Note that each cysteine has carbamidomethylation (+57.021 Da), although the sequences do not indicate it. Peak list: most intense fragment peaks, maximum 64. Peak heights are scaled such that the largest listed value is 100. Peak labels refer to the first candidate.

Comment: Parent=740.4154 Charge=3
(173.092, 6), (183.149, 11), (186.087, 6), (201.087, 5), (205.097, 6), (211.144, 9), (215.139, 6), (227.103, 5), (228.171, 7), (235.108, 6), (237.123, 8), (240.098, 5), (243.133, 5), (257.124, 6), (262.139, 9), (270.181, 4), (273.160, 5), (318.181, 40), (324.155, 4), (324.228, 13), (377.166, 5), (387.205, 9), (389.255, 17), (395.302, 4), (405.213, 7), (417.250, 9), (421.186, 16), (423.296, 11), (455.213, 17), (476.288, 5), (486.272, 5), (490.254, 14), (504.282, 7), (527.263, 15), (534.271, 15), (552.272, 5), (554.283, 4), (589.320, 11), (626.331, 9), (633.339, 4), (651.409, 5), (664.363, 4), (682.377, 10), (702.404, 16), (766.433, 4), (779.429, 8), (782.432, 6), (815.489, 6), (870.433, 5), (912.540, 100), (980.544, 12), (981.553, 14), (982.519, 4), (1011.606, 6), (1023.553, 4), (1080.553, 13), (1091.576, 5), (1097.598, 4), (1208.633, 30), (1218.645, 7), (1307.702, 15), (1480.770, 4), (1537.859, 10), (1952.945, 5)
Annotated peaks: 186.09 is int(GQ) | 205.10 is int(FG) | 211.14 is b2-17 | 215.14 is int(EL-28) | 227.10 is int(PE) | 228.17 is b2 | 243.13 is int(EL) | 262.14 is y2 | 324.23 is int(PLL) | 377.17 is y3 | 423.30 is int(VPLL) | 455.21 is int(PELD) | 490.25 is y4 | 527.26 is int(PPFGQ) | 589.32 is y5 | 626.33 is int(PPFGQV) | 651.41 is int(PLLVID) | 664.36 is b6-18 | 682.38 is b6 | 702.40 is y6 | 779.43 is b7 | 815.49 is y7 | 912.54 is y8 | 1011.61 is y9 | 1023.55 is b9 | 1208.63 is b11 | 1307.70 is b12 | 1537.86 is y14
Top candidate: VKPELDPPFGQVPLLVIDDK
Chance of being right: 99%
Elemental formula: C104H167N23O30 | Monoisotopic mass: 2218.2249 Da | Precursor mass error: -0.2 ppm | Matched intensity: 56% | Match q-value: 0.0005 | Observed mass: 2218.224 Da | Residues the ladder does not order: V1-K2, P3-D6, P8-F9, G10-Q11, D19-K20

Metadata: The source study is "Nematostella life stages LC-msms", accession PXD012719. Origin (species): Nematostella vectensis. Proteins were cut into peptides with trypsin. Recorded on Q Exactive. These are deconvoluted peaks, so an ion of higher charge, the precursor included, can appear at its 1+ m/z.